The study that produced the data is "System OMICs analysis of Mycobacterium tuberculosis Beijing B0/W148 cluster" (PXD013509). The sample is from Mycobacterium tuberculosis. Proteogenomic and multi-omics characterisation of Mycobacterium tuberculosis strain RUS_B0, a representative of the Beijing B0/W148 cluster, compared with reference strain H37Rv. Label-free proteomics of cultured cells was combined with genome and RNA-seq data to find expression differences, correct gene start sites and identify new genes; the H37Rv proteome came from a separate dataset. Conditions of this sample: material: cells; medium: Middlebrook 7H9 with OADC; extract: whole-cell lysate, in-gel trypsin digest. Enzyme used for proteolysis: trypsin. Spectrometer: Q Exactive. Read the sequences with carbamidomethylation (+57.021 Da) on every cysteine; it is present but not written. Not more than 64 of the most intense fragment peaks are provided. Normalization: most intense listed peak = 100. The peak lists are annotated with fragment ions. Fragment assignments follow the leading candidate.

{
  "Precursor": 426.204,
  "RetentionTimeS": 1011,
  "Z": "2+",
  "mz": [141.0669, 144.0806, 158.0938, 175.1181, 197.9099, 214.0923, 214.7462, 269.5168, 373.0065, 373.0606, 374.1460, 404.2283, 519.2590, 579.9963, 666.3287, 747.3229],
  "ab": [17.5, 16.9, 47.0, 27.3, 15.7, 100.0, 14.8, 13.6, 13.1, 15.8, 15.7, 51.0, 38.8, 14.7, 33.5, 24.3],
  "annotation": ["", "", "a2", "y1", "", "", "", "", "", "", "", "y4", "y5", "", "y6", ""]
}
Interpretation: NAFDTGAR, 99%
Mods: none; Molecular formula: C35H54N12O13; Share of listed intensity explained: 43%; Bond coverage: 4 of 7; From protein: Phosphatidylinositol mannoside acyltransferase (patA, P9WMB5); Position in protein: 44-51; Organism: Mycobacterium tuberculosis; Residues whose order the peaks leave open: N1-A2, T5-A7